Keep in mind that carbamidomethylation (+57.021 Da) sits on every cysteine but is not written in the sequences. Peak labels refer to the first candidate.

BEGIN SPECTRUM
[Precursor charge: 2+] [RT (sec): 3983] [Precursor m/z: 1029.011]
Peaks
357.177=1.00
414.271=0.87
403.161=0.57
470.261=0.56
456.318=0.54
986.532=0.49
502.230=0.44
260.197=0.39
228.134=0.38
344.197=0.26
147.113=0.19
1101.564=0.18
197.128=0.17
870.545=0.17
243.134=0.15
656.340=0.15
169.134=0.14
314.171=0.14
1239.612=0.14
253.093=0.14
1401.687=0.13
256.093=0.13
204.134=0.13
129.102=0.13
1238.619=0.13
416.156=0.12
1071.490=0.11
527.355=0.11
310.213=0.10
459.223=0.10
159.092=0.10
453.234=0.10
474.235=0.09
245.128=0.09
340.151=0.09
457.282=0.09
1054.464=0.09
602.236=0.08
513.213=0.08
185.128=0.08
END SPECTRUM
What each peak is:
y1-H2O	129.102
y1	147.113
immonium W	159.092
int. PV-CO	169.134
int. PV	197.128
b2	228.134
int. IE	243.134
int. HD	253.093
y2	260.197
int. PVL	310.213
b3	357.177
int. YHD	416.156
y4	456.318
b4	470.261
int. YHDP	513.213
int. WYHD	602.236
b5	656.340
y9	986.532
b8	1071.490
y10	1101.564
y11	1238.619
y11 13C	1239.612
y12	1401.687
Call: (+43.01)-AIELWYHDPACTTPVLK (confidence 99%)
Modified residues: carbamylation on the N-terminus
Molecular formula: C94H141N23O27S
Theoretical neutral mass: 2056.0088 Da
Observed mass: 2056.007 Da

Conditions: Taxon: Homo sapiens. Proteins were subjected to digestion with trypsin. Fragmentation type: HCD.